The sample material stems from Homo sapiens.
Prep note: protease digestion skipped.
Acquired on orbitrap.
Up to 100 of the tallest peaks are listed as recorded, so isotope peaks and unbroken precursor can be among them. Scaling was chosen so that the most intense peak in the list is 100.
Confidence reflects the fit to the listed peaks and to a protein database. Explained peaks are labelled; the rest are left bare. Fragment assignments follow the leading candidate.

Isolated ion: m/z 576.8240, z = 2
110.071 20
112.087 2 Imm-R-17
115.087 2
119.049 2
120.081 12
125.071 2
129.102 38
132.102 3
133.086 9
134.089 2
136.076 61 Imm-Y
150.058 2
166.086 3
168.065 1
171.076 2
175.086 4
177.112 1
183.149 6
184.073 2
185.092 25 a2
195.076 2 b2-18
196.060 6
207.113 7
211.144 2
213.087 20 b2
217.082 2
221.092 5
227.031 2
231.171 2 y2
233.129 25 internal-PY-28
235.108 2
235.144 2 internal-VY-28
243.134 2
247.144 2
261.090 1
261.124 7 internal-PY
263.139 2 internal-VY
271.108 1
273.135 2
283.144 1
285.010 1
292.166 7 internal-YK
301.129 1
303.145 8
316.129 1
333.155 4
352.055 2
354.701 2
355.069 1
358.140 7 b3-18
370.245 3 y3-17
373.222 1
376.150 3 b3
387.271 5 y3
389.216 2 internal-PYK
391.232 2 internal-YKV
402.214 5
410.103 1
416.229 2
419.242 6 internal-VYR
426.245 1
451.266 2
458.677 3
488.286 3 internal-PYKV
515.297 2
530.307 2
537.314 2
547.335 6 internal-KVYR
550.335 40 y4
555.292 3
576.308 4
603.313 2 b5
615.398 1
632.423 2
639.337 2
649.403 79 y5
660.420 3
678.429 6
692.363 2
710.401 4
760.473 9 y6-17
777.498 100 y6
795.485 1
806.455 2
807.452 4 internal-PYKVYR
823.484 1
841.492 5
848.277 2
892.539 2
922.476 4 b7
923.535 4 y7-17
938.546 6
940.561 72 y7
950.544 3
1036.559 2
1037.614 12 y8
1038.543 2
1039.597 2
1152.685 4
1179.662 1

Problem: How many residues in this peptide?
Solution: 9 residues.

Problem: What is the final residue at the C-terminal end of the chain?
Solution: The residue is valine (V).

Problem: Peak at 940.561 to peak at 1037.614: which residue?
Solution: The distance between the peaks is 97.053, which fits the residue mass of proline (P), 97.053.

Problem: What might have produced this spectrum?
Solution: DPYKVYRIV
Posterior probability: 99%

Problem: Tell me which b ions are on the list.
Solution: b2, b3, b5 and b7.